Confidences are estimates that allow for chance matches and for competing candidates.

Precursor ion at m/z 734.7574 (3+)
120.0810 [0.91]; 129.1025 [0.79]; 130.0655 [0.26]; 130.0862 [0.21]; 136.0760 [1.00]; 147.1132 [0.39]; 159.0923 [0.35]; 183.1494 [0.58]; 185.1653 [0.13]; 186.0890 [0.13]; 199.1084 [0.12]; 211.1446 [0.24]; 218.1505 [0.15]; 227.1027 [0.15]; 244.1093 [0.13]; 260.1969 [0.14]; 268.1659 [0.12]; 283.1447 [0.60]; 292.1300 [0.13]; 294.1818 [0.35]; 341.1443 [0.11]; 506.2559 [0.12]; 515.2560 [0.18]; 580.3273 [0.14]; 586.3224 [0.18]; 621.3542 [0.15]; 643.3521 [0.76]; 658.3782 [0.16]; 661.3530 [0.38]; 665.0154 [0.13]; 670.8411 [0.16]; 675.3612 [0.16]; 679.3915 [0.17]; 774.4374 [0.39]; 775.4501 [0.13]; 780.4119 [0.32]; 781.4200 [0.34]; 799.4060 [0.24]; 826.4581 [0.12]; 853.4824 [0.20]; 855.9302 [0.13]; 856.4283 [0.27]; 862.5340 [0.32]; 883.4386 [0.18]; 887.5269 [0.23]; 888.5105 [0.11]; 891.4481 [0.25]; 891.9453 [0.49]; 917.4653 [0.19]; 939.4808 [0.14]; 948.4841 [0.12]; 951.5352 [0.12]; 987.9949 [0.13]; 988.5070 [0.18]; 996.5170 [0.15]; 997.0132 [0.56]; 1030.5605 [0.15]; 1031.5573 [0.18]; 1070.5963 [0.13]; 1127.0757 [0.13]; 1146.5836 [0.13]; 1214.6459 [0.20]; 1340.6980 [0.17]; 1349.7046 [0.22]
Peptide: VIHRDIKPENLLLGSAGELK
ID confidence: 90%
Modifications: none | Chemical formula: C98H168N28O29 | Matched intensity: 27% | Bonds covered: 7 of 19 | Order not fixed by the main ion series: V1-D5, I6-K7, P8-L11, G14-E18
Annotated peaks:
120.0810 [0.91] unassigned; 129.1025 [0.79] y1-H2O; 130.0655 [0.26] unassigned; 130.0862 [0.21] y1-NH3; 136.0760 [1.00] unassigned; 147.1132 [0.39] y1; 159.0923 [0.35] unassigned; 183.1494 [0.58] unassigned; 185.1653 [0.13] a2; 186.0890 [0.13] unassigned; 199.1084 [0.12] unassigned; 211.1446 [0.24] unassigned; 218.1505 [0.15] unassigned; 227.1027 [0.15] unassigned; 244.1093 [0.13] unassigned; 260.1969 [0.14] y2; 268.1659 [0.12] unassigned; 283.1447 [0.60] unassigned; 292.1300 [0.13] unassigned; 294.1818 [0.35] unassigned; 341.1443 [0.11] internal PEN; 506.2559 [0.12] unassigned; 515.2560 [0.18] unassigned; 580.3273 [0.14] unassigned; 586.3224 [0.18] y6-H2O; 621.3542 [0.15] b5; 643.3521 [0.76] y7-H2O; 658.3782 [0.16] b11^2+; 661.3530 [0.38] y7; 665.0154 [0.13] unassigned; 670.8411 [0.16] unassigned; 675.3612 [0.16] unassigned; 679.3915 [0.17] unassigned; 774.4374 [0.39] y8; 775.4501 [0.13] unassigned; 780.4119 [0.32] unassigned; 781.4200 [0.34] unassigned; 799.4060 [0.24] unassigned; 826.4581 [0.12] unassigned; 853.4824 [0.20] unassigned; 855.9302 [0.13] unassigned; 856.4283 [0.27] unassigned; 862.5340 [0.32] b7; 883.4386 [0.18] unassigned; 887.5269 [0.23] y9; 888.5105 [0.11] unassigned; 891.4481 [0.25] unassigned; 891.9453 [0.49] unassigned; 917.4653 [0.19] unassigned; 939.4808 [0.14] unassigned; 948.4841 [0.12] unassigned; 951.5352 [0.12] unassigned; 987.9949 [0.13] unassigned; 988.5070 [0.18] unassigned; 996.5170 [0.15] unassigned; 997.0132 [0.56] unassigned; 1030.5605 [0.15] unassigned; 1031.5573 [0.18] unassigned; 1070.5963 [0.13] unassigned; 1127.0757 [0.13] unassigned; 1146.5836 [0.13] unassigned; 1214.6459 [0.20] unassigned; 1340.6980 [0.17] unassigned; 1349.7046 [0.22] unassigned

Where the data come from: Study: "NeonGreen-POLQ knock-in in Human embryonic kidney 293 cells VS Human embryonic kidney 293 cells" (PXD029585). Sample: Homo sapiens. Sample conditions: strain: HEK-293T; material: nuclear extract; extract: mNeonGreen-Trap immunoprecipitation. Protease for the digest: trypsin. Fragmentation by HCD; spectra measured on Orbitrap Exploris 480.